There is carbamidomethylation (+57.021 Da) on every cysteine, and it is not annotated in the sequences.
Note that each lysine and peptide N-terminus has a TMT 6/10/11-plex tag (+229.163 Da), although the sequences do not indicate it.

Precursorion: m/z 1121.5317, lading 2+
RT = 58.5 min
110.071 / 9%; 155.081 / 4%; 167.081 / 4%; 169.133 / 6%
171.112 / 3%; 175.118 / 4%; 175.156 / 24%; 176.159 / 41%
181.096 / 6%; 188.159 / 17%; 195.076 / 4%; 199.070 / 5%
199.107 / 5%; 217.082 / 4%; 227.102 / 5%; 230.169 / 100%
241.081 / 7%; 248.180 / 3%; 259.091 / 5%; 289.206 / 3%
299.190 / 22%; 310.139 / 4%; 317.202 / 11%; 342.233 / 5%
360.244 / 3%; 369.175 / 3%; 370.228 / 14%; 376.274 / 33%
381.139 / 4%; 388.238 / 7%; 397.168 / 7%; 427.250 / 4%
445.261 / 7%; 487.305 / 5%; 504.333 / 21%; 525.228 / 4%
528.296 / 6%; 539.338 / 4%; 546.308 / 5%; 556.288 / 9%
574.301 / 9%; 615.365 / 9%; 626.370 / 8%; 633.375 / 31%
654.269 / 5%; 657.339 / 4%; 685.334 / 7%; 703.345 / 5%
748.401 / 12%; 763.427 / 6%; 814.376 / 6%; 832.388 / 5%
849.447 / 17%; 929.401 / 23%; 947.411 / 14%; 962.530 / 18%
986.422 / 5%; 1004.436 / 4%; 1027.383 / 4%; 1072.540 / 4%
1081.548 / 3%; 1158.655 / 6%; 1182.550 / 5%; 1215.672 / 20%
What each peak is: 376.274 y1+ +K | 504.333 y2+ +Q | 633.375 y3+ +E | 748.401 y4+ +D | 849.447 y5+ +T | 962.530 y6+ +L | 1158.655 y8+ +PV | 1215.672 y9+ +G | 397.168 b1+ +S[Phospho] | 525.228 b3+ +AG | 654.269 b4+ +E | 1027.383 b7+ +EED | 487.305 y2-NH3+ | 615.365 y3-H2O+ | 657.339 y10-NH3++ | 370.228 b2-H3PO4+ | 427.250 b3-H3PO4+ | 556.288 b4-H3PO4+ | 685.334 b5-H3PO4+ | 814.376 b6-H3PO4+ | 929.401 b7-H3PO4+ | 986.422 b8-H3PO4+ | 1182.550 b10-H3PO4+ | 369.175 a1+ | 1072.540 prec-H3PO4++ | 155.081 internal-GP | 199.070 internal-TD-H2O | 217.082 internal-TD | 241.081 internal-EE-H2O | 259.091 internal-EE | 230.169 cleaved tag
Candidates, best first: {"S[Phospho]AGEEEDGPVLTDEQK": 0.99}
Modified residues: phosphorylation on S1
Chemical formula: C85[13C]8H151N20[15N]2O39P
Calculated monoisotopic mass: 2241.0455 Da
Explained intensity: 60%
Cleavages seen: 11 of 15
Protein: ADP-ribosylation factor-like protein 6-interacting protein 4 (ARL6IP4, Q66PJ3)
Residues: 148-163
Neutral mass: 2241.049 Da
Order not shown by the fragments: A2-G3, E5-D7, P9-V10

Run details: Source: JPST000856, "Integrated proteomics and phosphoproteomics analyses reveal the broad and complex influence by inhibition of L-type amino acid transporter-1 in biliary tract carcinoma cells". The analysed material came from Homo sapiens. Sample details: strain: KKU-100; material: biliary tract cancer cells; extract: IMAC phosphopeptide enrichment. Digestion enzyme: trypsin. Mass spectrometer: Q Exactive.